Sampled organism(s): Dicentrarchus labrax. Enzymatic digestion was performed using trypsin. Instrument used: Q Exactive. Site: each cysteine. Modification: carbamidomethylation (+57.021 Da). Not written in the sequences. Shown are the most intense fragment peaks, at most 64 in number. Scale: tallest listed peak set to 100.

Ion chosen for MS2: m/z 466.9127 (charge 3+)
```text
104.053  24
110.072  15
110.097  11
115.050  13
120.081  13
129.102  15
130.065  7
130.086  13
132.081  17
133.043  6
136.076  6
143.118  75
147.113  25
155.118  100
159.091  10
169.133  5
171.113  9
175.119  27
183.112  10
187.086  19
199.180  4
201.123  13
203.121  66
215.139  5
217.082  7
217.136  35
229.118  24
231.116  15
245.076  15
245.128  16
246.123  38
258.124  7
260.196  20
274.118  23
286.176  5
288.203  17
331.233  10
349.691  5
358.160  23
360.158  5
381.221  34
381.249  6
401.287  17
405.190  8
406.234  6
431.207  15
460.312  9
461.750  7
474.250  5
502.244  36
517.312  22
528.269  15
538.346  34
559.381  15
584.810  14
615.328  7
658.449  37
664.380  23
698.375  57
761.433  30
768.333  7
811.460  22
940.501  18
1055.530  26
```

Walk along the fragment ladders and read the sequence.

The uncharged mass of the precursor at m/z 466.9127 (3+) is 1397.716 Da.

y series, C-terminal residue first, counted from water plus a proton (19.018):
y1 175.119: +156.101 = R
y2 288.203: +113.084 = L/I
y3 401.287: +113.084 = L/I
y4 538.346: +137.059 = H
y5 698.375: +160.029 = C(+57.02)
y6 811.460: +113.085 = L/I
y7 940.501: +129.041 = E
y8 1055.530: +115.029 = D
Subtract the last y ion from the whole peptide (MH+): 343.19 = an unassigned stretch

The steps fix [gap 343.19]DELCHLLR, where a mass stands for residues that they leave open. L is written for L/I.

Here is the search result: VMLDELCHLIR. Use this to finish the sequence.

343.19 = VML (calculated 343.193)
Its calculated mass is 1397.716 Da, and the precursor gives 1397.716.

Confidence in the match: 0.99
Ions assigned:
203.12 → a2
698.38 → y5
538.35 → y4
175.12 → y1
1055.53 → y8
104.05 → immonium M
358.16 → int(LDE)
811.46 → y6
940.50 → y7
288.20 → y2
401.29 → y3
528.27 → y8^2+
231.12 → b2
110.07 → immonium H
584.81 → y9^2+
461.75 → y7-H2O^2+
133.04 → immonium C(cam)
406.23 → y6^2+
349.69 → y5^2+
360.16 → int(MLD)